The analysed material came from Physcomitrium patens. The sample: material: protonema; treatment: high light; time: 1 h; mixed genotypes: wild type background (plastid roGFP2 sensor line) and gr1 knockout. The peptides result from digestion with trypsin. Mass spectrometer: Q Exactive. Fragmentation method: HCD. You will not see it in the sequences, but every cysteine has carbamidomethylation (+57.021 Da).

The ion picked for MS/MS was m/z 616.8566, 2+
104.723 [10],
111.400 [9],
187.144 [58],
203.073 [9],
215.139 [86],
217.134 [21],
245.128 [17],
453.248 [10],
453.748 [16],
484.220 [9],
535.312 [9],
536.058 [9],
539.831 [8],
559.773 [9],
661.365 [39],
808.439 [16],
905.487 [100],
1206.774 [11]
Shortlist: {"TLIPFFEPIR": 0.90}
Modified residues: none; Formula: C61H93N13O14; Theoretical neutral mass: 1231.6965 Da; Precursor error: +1.7 ppm; Protein match: Uncharacterized protein (LOC112291799, A0A2K1JIX3); Specificity: one end was not made by the enzyme; Order not fixed by the main ion series: T1-L2, F6-R10
Peak labels: a2 at 187.144; b2 at 215.139; internal-PF-CO at 217.134; internal-PF at 245.128; y7++ at 453.248; y5 at 661.365; y6 at 808.439; y7 at 905.487